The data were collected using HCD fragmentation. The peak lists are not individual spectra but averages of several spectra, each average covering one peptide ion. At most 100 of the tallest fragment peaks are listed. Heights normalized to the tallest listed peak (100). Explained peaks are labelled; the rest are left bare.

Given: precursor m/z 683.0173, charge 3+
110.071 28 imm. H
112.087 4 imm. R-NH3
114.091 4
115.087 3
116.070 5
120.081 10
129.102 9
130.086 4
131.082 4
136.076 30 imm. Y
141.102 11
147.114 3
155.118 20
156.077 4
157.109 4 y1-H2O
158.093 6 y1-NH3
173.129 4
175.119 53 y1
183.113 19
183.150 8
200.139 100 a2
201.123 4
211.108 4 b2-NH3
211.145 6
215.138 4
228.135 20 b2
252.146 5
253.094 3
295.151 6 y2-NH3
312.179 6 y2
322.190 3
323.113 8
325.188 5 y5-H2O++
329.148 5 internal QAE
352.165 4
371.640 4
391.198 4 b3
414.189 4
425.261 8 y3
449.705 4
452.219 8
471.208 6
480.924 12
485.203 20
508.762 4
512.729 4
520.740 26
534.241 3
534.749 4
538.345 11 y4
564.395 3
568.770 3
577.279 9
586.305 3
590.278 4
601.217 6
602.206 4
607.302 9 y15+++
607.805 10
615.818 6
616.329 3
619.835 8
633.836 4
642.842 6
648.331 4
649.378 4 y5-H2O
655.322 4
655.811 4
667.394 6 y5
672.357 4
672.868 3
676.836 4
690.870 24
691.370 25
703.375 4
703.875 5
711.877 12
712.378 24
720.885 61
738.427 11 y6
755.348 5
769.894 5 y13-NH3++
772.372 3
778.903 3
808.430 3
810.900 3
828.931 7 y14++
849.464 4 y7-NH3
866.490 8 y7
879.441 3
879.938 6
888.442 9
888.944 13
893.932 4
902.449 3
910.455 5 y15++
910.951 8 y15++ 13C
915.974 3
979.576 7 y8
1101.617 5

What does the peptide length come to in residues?
It contains 17 residues.

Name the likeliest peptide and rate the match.
NIYTDPLNVLQAELLHR with a potassium ion in place of a proton (+37.956 Da) (unlocalised)
ID confidence: 99%